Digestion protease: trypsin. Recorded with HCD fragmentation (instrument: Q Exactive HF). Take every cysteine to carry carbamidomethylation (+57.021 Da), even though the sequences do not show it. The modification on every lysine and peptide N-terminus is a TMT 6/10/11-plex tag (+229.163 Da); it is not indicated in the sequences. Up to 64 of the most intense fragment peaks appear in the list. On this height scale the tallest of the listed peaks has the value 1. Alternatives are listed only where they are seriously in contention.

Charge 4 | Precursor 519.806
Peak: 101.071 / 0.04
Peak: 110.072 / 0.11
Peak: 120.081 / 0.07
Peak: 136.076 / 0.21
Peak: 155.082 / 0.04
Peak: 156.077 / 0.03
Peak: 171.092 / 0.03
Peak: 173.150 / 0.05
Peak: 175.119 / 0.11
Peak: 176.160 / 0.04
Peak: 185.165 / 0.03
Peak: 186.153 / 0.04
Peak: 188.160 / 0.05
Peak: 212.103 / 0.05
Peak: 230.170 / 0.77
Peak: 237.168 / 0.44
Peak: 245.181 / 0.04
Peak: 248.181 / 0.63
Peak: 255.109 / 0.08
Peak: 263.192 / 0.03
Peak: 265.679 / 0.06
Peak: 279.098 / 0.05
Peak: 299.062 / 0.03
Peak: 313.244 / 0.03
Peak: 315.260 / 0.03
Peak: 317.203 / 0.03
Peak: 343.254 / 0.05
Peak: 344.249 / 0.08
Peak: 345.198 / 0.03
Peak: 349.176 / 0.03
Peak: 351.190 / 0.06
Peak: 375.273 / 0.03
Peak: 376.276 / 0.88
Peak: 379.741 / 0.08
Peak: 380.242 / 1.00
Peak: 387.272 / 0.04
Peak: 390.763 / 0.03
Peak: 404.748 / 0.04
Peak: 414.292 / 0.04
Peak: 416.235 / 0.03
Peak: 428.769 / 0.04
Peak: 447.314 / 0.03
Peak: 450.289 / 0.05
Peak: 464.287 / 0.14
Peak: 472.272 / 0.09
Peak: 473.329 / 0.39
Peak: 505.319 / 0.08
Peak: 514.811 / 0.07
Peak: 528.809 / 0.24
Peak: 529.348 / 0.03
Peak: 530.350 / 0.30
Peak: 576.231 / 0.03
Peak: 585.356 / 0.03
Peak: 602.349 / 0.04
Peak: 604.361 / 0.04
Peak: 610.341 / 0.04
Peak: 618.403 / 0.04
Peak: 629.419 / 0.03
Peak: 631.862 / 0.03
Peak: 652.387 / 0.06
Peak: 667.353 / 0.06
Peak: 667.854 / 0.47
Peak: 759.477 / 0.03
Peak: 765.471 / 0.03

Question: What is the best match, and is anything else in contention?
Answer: GKDPAEYDLVGPK, 99%

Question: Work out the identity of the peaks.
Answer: 376.276 -> y1 | 473.329 -> y2 | 237.168 -> y2²⁺ | 530.350 -> y3 | 265.679 -> y3²⁺ | 629.419 -> y4 | 759.477 -> b3 | 380.242 -> b3²⁺ | 428.769 -> b4²⁺ | 464.287 -> b5²⁺ | 528.809 -> b6²⁺ | 610.341 -> b7²⁺ | 667.854 -> b8²⁺ | 155.082 -> internal-GP | 279.098 -> internal-YD | 576.231 -> internal-PAEYD | 136.076 -> Y immonium | 230.170 -> tag ion

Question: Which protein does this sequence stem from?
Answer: Uncharacterized protein (EHUX00137_LOCUS34885, R1G791), residues 57 to 69.